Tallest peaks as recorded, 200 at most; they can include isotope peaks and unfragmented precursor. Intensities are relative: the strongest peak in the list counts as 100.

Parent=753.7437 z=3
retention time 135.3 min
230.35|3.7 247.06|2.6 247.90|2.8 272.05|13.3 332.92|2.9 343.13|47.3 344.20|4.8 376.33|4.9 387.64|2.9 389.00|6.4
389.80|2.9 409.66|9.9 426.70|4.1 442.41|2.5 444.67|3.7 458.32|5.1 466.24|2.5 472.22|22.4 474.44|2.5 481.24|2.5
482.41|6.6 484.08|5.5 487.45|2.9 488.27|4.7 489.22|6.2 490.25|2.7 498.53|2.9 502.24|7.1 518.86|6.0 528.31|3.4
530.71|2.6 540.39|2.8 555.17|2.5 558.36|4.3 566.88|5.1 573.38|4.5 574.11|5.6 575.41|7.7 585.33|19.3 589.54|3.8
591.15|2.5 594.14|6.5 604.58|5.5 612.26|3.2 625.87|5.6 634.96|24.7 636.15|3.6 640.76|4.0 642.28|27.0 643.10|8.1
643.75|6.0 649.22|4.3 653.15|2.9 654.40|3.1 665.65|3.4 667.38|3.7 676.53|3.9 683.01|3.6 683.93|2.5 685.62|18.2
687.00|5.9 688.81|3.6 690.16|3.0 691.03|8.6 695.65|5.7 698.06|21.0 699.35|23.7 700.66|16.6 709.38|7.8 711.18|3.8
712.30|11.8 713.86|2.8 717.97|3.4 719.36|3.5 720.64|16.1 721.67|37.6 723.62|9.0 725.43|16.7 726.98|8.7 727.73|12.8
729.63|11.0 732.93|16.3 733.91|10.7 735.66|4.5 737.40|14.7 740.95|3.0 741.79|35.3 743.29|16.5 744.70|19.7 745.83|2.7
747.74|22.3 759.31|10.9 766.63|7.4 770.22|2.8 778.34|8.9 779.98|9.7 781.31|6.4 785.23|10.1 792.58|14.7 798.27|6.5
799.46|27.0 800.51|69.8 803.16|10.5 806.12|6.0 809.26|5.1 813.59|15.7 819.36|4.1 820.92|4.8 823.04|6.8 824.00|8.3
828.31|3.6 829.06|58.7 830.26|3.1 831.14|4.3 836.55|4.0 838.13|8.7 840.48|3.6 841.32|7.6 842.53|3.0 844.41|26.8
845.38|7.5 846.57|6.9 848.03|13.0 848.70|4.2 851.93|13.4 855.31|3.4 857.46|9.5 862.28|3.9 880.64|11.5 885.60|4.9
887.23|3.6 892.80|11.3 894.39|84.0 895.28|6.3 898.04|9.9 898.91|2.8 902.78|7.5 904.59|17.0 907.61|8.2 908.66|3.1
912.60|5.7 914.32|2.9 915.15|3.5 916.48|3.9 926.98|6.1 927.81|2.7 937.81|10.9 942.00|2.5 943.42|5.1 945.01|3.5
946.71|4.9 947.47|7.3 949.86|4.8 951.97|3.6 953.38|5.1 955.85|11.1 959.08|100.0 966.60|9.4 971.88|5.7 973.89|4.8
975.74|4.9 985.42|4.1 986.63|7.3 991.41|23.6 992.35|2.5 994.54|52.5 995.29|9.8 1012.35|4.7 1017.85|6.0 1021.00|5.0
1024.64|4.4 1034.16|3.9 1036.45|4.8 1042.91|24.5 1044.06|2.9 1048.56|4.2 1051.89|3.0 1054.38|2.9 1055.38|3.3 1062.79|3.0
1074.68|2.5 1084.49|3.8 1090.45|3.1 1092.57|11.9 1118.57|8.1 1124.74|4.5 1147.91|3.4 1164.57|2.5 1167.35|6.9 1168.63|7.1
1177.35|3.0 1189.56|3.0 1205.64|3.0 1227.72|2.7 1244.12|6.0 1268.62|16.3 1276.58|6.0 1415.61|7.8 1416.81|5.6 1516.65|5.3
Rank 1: [+229.1629]-GPNLTSPASITFTTGLEAPR
Certainty: high, 99%
Alternative assignments: none close
Chemical formula: C97[13C]4H164N25[15N]O32
Precursor mass error: -0.7 ppm
Bond coverage: 13 of 19
Protein: Tenascin-X (TNXB, P22105)
Residues whose order the peaks leave open: G1-T5, P7-S9
Fragment annotation: 272.05 is y2, 343.13 is y3, 472.22 is y4, 585.33 is y5, 642.28 is y6, 743.29 is y7, 844.41 is y8, 991.41 is y9, 1092.57 is y10, 1205.64 is y11, 712.30 is b5, 799.46 is b6, 1268.62 is b11, 634.96 is b11^2, 838.13 is b15^2, 894.39 is b16^2, 959.08 is b17^2, 994.54 is b18^2, 1042.91 is b19^2, 725.43 is y7-H2O, 699.35 is b12-H2O^2, 800.51 is b14-H2O^2, 829.06 is b15-H2O^2, 747.74 is precursor-H2O^3, 643.10 is y6 isotope, 845.38 is y8 isotope, 992.35 is y9 isotope

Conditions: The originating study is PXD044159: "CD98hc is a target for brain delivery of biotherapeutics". Taxon: Homo sapiens. Digestion of the proteins employed trypsin. Peptides were fragmented with CID and the spectra were recorded on Orbitrap Fusion. Low-resolution MS/MS; allow 0.5 m/z on fragment masses.